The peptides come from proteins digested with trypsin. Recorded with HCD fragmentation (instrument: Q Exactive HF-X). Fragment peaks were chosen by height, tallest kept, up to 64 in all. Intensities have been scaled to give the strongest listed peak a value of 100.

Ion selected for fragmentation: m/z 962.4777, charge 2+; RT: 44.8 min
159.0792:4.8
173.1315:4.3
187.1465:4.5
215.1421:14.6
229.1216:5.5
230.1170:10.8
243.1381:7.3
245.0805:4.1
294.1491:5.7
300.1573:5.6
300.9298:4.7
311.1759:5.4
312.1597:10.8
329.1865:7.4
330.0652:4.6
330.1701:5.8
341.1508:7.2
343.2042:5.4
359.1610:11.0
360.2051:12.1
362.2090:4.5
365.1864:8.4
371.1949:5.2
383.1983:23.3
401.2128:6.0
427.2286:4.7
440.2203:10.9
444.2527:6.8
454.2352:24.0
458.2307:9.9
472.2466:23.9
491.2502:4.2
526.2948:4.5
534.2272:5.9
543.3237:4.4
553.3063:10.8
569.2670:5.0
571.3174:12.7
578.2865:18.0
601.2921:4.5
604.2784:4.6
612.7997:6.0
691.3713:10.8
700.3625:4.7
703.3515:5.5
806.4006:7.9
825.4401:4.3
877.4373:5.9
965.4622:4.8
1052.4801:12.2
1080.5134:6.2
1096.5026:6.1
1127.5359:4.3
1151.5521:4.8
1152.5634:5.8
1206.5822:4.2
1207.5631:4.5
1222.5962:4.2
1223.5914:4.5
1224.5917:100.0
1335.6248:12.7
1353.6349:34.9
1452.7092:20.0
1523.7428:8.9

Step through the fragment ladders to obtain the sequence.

The neutral mass is 1922.941 Da for the 2+ precursor at m/z 962.4777.

For the y series, read from the C-terminus and start from water plus a proton (19.018):
y? 362.2090: +343.1912 = an unread stretch
y? 491.2502: +129.0412 = E
y? 578.2865: +87.0363 = S
y? 691.3713: +113.0848 = L/I
y? 806.4006: +115.0293 = D
y? 877.4373: +71.0367 = A
y? 1127.5359: +250.0986 = a gap consistent with S + Y
y? 1224.5917: +97.0558 = P
y? 1353.6349: +129.0432 = E
y? 1452.7092: +99.0743 = V
y? 1523.7428: +71.0336 = A
End of the y ladder to MH+: 400.21 = an unread stretch

Starting from a proton (1.007), the b series reads from the N-terminus:
b2 243.1381: +242.1308 = a gap consistent with E + L/I, or K + N
b3 330.1701: +87.0320 = S
b4 401.2128: +71.0427 = A
b5 472.2466: +71.0338 = A
b6 571.3174: +99.0708 = V
b7 700.3625: +129.0451 = E

Combined: [242.1308 Da]SAAVEP[250.0986 Da]ADLSE[343.1912 Da]. These steps give only the mass of each gap. Leu and Ile weigh the same, so both are written L.

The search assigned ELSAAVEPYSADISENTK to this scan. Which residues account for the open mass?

Gap 242.1308 -> EL (242.127)
Gap 250.0986 -> YS (250.095)
Gap 343.1912 -> NTK (343.186)
Its calculated mass is 1922.911 Da, and the precursor gives 1922.941.

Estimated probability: 99%
Explained peaks: 159.0792 is int SA, 215.1421 is a2+, 229.1216 is int VE, 230.1170 is int SAA, 243.1381 is b2+, 300.1573 is int AVE, 312.1597 is b3-H2O+, 329.1865 is int SAAV, 330.1701 is b3+, 343.2042 is int LSAA, 362.2090 is y3+, 371.1949 is int AAVE, 383.1983 is b4-H2O+, 401.2128 is b4+, 444.2527 is a5+, 454.2352 is b5-H2O+, 472.2466 is b5+, 491.2502 is y4+, 534.2272 is int PYSAD, 543.3237 is a6+, 553.3063 is b6-H2O+, 571.3174 is b6+, 578.2865 is y5+, 612.7997 is y11++, 691.3713 is y6+, 700.3625 is b7+, 806.4006 is y7+, 877.4373 is y8+, 1127.5359 is y10+, 1206.5822 is y11-H2O+, 1207.5631 is y11-NH3+, 1224.5917 is y11+, 1335.6248 is y12-H2O+, 1353.6349 is y12+, 1452.7092 is y13+, 1523.7428 is y14+